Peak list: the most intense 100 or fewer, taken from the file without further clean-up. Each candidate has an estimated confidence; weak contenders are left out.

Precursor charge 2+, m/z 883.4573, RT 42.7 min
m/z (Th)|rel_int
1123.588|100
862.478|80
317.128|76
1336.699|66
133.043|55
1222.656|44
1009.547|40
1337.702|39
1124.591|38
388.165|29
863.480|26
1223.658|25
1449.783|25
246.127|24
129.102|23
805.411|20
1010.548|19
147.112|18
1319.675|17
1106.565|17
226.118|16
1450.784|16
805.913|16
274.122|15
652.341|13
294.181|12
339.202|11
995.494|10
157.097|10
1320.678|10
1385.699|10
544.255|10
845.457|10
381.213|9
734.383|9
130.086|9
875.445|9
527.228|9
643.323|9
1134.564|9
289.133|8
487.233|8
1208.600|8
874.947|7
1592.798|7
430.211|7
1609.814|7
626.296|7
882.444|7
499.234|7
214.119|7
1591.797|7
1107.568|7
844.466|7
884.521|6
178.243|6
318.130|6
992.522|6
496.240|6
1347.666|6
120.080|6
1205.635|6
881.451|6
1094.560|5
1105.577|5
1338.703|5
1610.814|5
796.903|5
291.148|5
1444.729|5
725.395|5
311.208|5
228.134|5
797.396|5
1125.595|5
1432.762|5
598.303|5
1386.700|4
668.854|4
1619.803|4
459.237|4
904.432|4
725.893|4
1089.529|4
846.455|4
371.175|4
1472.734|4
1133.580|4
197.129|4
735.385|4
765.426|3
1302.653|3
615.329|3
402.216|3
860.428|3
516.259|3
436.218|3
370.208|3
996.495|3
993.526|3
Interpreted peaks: {"147.11": "y1 +K", "294.18": "y2 +F", "381.21": "y3 +S", "496.24": "y4 +D", "652.34": "y5 +R", "765.43": "y6 +I", "862.48": "y7 +P", "1009.55": "y8 +F", "1123.59": "y9 +N", "1222.66": "y10 +V", "1336.70": "y11 +N", "668.85": "y11(2+)", "1449.78": "y12 +L", "725.40": "y12(2+)", "1609.81": "y13 +C(cam)", "805.41": "y13(2+)", "157.10": "b2 +GV", "317.13": "b3 +C(cam)", "430.21": "b4 +L", "544.26": "b5 +N", "643.32": "b6 +V", "904.43": "b8 +NF", "1385.70": "b12", "1472.73": "b13 +S", "1619.80": "b14 +F", "130.09": "y1-NH3", "844.47": "y7-H2O", "845.46": "y7-NH3", "992.52": "y8-NH3", "1105.58": "y9-H2O", "1106.57": "y9-NH3", "1205.64": "y10-NH3", "1319.68": "y11-NH3", "1432.76": "y12-NH3", "1591.80": "y13-H2O", "1592.80": "y13-NH3", "796.90": "y13-NH3(2+)", "527.23": "b5-NH3", "626.30": "b6-NH3", "129.10": "a2", "289.13": "a3", "402.22": "a4", "516.26": "a5", "615.33": "a6", "1444.73": "a13", "874.95": "precursor-NH3(2+)", "214.12": "internal NV", "228.13": "internal LN", "246.13": "internal C(cam)L-CO", "274.12": "internal C(cam)L", "388.17": "internal C(cam)LN", "487.23": "internal VC(cam)LN", "120.08": "imm F", "133.04": "imm C(cam)", "318.13": "b3+i", "725.89": "y12(2+)+i", "805.91": "y13(2+)+i", "846.46": "y7-NH3+i", "863.48": "y7+i", "875.45": "precursor-NH3(2+)+i", "993.53": "y8-NH3+i", "1010.55": "y8+i", "1107.57": "y9-NH3+i", "1124.59": "y9+i", "1125.60": "y9+2i", "1223.66": "y10+i", "1320.68": "y11-NH3+i", "1337.70": "y11+i", "1338.70": "y11+2i", "1386.70": "b12+i", "1450.78": "y12+i", "1610.81": "y13+i"}
Call: GVC(cam)LNVNFPIRDSFK
Confidence: 0.99
Close rivals: none
Modifications: carbamidomethylation on C3
Calculated mass: 1764.8981 Da
Precursor mass error: +1.1 ppm
Intensity explained: 88%
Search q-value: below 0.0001
Protein match: 5'-nucleotidase SurE (surE, A0A2G8IAZ9)
Species: Prevotella intermedia
Observed mass: 1764.900 Da
Order not shown by the fragments: G1-V2

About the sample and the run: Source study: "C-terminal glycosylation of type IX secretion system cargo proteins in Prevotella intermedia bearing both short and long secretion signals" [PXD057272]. Organism: Prevotella intermedia ATCC 25611 = DSM 20706. The sample: strain: ATCC 25611; medium: brain-heart infusion and tryptic soy broth with hemin, vitamin K and cysteine; time: 24 h growth. Enzyme: trypsin. The peptides were measured on Orbitrap Fusion Lumos.